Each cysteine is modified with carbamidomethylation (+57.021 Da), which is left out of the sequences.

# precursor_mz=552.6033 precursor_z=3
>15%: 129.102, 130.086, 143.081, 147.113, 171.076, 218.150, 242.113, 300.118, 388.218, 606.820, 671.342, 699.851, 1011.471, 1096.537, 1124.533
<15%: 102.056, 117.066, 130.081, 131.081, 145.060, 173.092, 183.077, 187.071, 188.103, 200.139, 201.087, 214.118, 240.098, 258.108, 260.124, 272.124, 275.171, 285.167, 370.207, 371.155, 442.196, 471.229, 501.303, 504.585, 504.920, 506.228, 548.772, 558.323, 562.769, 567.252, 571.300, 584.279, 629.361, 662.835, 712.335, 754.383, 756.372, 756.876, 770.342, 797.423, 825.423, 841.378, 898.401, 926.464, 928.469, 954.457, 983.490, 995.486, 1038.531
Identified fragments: 147.113 -> y1 +K, 218.150 -> y2 +A, 275.171 -> y3 +G, 388.218 -> y4 +P[Oxidation], 501.303 -> y5 +L, 558.323 -> y6 +G, 629.361 -> y7 +A, 928.469 -> y10 +P[Oxidation]GE, 571.300 -> y12 2+ +GR, 606.820 -> y13 2+ +A, 671.342 -> y14 2+ +E, 699.851 -> y15 2+ +G, 756.372 -> y16 2+ +P[Oxidation], 504.585 -> y16 3+, 145.060 -> b2 +GS, 258.108 -> b3 +P[Oxidation], 841.378 -> b9, 898.401 -> b10 +G, 129.102 -> y1-H2O, 130.086 -> y1-NH3, 200.139 -> y2-H2O, 370.207 -> y4-H2O, 240.098 -> b3-H2O, 117.066 -> a2, 143.081 -> int(P[Oxidation]G-CO), 171.076 -> int(P[Oxidation]G), 173.092 -> int(SP[Oxidation]-CO), 183.077 -> int(SP[Oxidation]-H2O), 187.071 -> int(GE), 201.087 -> int(SP[Oxidation]), 242.113 -> int(P[Oxidation]GA), 285.167 -> int(AGR), 300.118 -> int(P[Oxidation]GE), 371.155 -> int(P[Oxidation]GEA), 584.279 -> int(P[Oxidation]GEAGR), 102.056 -> E immonium, 504.920 -> y16 3+ M+1, 756.876 -> y16 2+ M+1
Putative peptide: GSP[Oxidation]GEAGRP[Oxidation]GEAGLP[Oxidation]GAK
Assignment confidence: 0.99
Not ruled out: none
Modifications: oxidation on P3, oxidation on P9 and oxidation on P15; Formula: C67H110N22O27; Mass error: -1.8 ppm; Share of listed intensity explained: 80%; Protein: Collagen alpha-1(I) chain (Col1a1, P11087); Residues: 510-527; Precursor neutral mass: 1654.788 Da

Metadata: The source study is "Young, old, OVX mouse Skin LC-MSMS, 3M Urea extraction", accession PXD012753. In terms of species, the sample is from Mus musculus. Instrument = Q Exactive.